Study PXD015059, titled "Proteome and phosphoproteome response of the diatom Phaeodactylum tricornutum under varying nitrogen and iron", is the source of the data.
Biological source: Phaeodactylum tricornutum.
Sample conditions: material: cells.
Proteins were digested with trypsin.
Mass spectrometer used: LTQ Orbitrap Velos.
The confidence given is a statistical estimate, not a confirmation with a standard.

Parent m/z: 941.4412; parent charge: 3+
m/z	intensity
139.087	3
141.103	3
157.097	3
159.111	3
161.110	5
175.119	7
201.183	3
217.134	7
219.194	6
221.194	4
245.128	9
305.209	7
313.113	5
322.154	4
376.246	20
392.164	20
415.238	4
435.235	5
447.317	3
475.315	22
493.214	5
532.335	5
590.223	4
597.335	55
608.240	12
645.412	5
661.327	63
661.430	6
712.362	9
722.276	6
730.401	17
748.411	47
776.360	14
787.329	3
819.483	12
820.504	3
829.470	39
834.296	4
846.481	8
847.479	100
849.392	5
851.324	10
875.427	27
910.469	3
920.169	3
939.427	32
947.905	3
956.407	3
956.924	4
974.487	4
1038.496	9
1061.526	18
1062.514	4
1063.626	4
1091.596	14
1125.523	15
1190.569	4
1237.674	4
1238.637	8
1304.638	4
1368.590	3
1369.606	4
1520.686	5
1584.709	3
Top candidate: (+304.21)-AVGESVPFM(+15.99)TDNESVYDPEIM(+15.99)R (99%)
Modifications: an iTRAQ 8-plex tag on the N-terminus, oxidation on M9 and oxidation on M21 | Chemical formula: C114[13C]7H188N29[15N]O43S2 | Calculated mass: 2821.3093 Da | Precursor mass error: -2.7 ppm | Matched intensity: 83% | Cleavages seen: 16 of 21 | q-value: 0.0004 | Protein match: Uncharacterized protein (PTTT1_LOCUS28956, A0A8J9T5V0) | Protein positions: 142-163 | Species: Phaeodactylum tricornutum | Residues the ladder does not order: E4-S5, P7-F8, T10-D11, N12-E13, P18-E19
Labelled peaks:
139.087	3	?
141.103	3	?
157.097	3	internal VG
159.111	3	?
161.110	5	?
175.119	7	y1+
201.183	3	?
217.134	7	internal PF-CO
219.194	6	?
221.194	4	?
245.128	9	internal PF
305.209	7	intact tag
313.113	5	?
322.154	4	y2+
376.246	20	b1+
392.164	20	internal PFM(+15.99)
415.238	4	?
435.235	5	y3+
447.317	3	a2+
475.315	22	b2+
493.214	5	?
532.335	5	b3+
590.223	4	?
597.335	55	y5-CH4SO+
608.240	12	internal PFM(+15.99)TD
645.412	5	?
661.327	63	y5+
661.430	6	?
712.362	9	y6-CH4SO+
722.276	6	internal PFM(+15.99)TDN
730.401	17	b5-H2O+
748.411	47	b5+
776.360	14	y6+
787.329	3	?
819.483	12	a6+
820.504	3	?
829.470	39	b6-H2O+
834.296	4	?
846.481	8	?
847.479	100	b6+
849.392	5	?
851.324	10	?
875.427	27	y7-CH4SO+
910.469	3	?
920.169	3	?
939.427	32	y7+
947.905	3	?
956.407	3	?
956.924	4	?
974.487	4	y8-CH4SO+
1038.496	9	y8+
1061.526	18	y9-CH4SO+
1062.514	4	?
1063.626	4	?
1091.596	14	b8+
1125.523	15	y9+
1190.569	4	y10-CH4SO+
1237.674	4	?
1238.637	8	b9+
1304.638	4	?
1368.590	3	y11+
1369.606	4	?
1520.686	5	y13-CH4SO+
1584.709	3	y13+